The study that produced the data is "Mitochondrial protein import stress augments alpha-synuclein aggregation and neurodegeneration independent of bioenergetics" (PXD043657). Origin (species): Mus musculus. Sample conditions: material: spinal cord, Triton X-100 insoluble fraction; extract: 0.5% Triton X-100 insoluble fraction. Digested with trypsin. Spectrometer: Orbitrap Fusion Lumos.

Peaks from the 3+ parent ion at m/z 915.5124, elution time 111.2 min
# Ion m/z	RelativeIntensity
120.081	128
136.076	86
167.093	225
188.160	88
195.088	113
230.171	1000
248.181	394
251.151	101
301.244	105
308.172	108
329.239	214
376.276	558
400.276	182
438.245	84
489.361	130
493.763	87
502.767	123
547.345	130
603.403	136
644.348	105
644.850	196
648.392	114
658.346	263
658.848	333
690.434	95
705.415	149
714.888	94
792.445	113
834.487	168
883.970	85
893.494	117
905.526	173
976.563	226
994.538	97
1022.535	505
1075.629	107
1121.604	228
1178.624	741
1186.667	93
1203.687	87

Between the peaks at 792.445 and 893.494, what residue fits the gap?
The difference is 101.049, which corresponds to threonine (T), residue mass 101.048.

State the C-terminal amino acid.
Lysine, K.

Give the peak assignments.
* 376.28 = y(1) +K(tmt)
* 489.36 = y(2) +L
* 603.40 = y(3) +N
* 690.43 = y(4) +S
* 834.49 = y(6) +GS
* 905.53 = y(7) +A
* 976.56 = y(8) +A
* 1075.63 = y(9) +V
* 1203.69 = y(10) +Q
* 329.24 = b(1) +(tmt)-V
* 400.28 = b(2) +A
* 547.35 = b(3) +F
* 648.39 = b(4) +T
* 705.42 = b(5) +G
* 792.45 = b(6) +S
* 893.49 = b(7) +T
* 1022.54 = b(8) +E
* 1121.60 = b(9) +V
* 1178.62 = b(10) +G
* 658.35 = b(11)++ +H
* 714.89 = b(12)++ +L
* 1186.67 = y(10)-NH3
* 301.24 = a(1)
* 994.54 = a(8)
* 167.09 = GH-CO internal
* 195.09 = GH internal
* 251.15 = HL internal
* 308.17 = GHL internal
* 120.08 = imm(F)
* 230.17 = cleaved tag
* 658.85 = b(11)++ isotope

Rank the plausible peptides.
(tmt)-VAFTGSTEVGHLIQVAAGSSNLK(tmt) - fairly confident